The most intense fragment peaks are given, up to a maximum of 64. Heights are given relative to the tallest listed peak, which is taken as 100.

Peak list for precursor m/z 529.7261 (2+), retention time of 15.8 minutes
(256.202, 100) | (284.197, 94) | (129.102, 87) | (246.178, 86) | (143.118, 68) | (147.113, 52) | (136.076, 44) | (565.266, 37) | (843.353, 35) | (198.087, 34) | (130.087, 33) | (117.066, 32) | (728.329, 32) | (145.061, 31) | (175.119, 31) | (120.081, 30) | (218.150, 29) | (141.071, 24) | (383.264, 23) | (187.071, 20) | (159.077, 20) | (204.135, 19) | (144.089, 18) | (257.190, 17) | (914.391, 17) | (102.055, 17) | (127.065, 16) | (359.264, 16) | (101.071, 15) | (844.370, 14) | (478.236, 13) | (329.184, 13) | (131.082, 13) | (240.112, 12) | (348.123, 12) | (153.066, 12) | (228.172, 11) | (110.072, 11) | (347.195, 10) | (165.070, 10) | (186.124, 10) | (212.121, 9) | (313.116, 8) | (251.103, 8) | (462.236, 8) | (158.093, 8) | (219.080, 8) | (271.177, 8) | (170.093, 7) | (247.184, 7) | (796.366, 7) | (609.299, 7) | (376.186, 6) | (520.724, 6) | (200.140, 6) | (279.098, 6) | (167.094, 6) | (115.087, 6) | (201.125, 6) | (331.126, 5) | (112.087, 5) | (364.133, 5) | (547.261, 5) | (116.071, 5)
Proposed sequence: GSADYSMEAK, probability 99%
Modified residues: none | Molecular formula: C43H67N11O18S | Bond coverage: 8 of 9 | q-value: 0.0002 | Organism: Homo sapiens | Order taken from the database: G1-S2
Annotation: 102.055 is E immonium | 117.066 is a2 | 129.102 is y1-H2O | 130.087 is y1-NH3 | 136.076 is Y immonium | 145.061 is b2 | 147.113 is y1 | 198.087 is b3-H2O | 200.140 is y2-H2O | 201.125 is y2-NH3 | 218.150 is y2 | 313.116 is b4-H2O | 329.184 is y3-H2O | 331.126 is b4 | 347.195 is y3 | 348.123 is internal SME | 478.236 is y4 | 520.724 is p-H2O++ | 565.266 is y5 | 728.329 is y6 | 843.353 is y7 | 914.391 is y8

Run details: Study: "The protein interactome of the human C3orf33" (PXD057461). Sample: Homo sapiens. The sample: strain: U2OS; material: cells; genotype: stable expression of 3xFlag-tagged C3orf33; treatment: anti-Flag affinity purification; medium: DMEM high glucose with 10% FBS; extract: anti-Flag bead eluate (3xFlag peptide competition). Proteolysis: trypsin. MS used: Q Exactive.